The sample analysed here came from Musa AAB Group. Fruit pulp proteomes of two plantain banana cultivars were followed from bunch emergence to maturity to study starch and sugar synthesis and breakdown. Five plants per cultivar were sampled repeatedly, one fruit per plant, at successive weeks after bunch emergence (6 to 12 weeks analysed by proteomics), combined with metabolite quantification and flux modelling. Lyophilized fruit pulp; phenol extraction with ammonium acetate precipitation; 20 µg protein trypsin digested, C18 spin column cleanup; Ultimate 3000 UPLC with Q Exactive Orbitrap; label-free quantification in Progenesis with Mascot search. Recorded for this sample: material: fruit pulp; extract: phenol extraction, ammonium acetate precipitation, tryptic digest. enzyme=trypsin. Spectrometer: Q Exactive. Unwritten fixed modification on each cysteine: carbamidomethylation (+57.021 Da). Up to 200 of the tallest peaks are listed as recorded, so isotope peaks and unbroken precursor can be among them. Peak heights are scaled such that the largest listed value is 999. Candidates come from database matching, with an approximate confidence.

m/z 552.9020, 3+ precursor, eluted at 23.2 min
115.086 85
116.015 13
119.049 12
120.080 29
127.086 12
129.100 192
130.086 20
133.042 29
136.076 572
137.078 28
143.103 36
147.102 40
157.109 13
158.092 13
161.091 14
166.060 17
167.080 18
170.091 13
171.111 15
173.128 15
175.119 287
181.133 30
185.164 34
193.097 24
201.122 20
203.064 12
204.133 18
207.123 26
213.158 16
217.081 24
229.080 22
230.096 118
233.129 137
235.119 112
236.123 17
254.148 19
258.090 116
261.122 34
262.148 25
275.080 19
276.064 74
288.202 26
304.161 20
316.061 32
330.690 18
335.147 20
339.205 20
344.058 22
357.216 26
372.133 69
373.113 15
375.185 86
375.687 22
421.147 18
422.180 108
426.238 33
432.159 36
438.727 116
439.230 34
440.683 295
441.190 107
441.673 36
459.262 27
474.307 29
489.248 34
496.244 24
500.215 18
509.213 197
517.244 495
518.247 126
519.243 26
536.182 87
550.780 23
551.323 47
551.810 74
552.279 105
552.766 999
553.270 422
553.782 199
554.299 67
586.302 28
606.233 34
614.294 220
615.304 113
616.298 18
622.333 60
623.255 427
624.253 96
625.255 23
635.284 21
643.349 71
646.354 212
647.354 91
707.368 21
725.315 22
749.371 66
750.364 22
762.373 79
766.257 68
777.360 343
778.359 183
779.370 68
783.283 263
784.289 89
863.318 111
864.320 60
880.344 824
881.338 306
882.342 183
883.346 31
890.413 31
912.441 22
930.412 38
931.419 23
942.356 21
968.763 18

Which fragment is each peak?
175.12  y1 +R
335.15  y2 +C
422.18  y3 +S
509.21  y4 +S
623.26  y5 +N
783.28  y6 +C
880.34  y7 +P
357.22  b3 +KID
517.24  b4 +C
614.29  b5 +P
777.36  b6 +Y
157.11  y1-H2O
158.09  y1-NH3
606.23  y5-NH3
766.26  y6-NH3
863.32  y7-NH3
432.16  y7-NH3²⁺
339.21  b3-H2O
500.22  b4-NH3
489.25  a4
586.30  a5
230.10  internal-CP-CO
233.13  internal-PY-CO
258.09  internal-CP
261.12  internal-PY
275.08  internal-CN
276.06  internal-DC
372.13  internal-PCN
536.18  internal-DCPY
133.04  imm(C(cam))
136.08  imm(Y)
137.08  imm(Y) 13C
518.25  b4 13C
624.25  y5 13C
625.26  y5 13C2
778.36  b6 13C
784.29  y6 13C
864.32  y7-NH3 13C

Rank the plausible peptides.
1. KIDCPYPCNSSCR: 99%

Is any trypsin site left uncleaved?
1 found, after K1.

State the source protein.
Pectin acetylesterase (GSMUA_47580.1, A0A804JT64, Musa acuminata), residues 410 to 422; the same sequence is also encoded elsewhere (other genes: 6).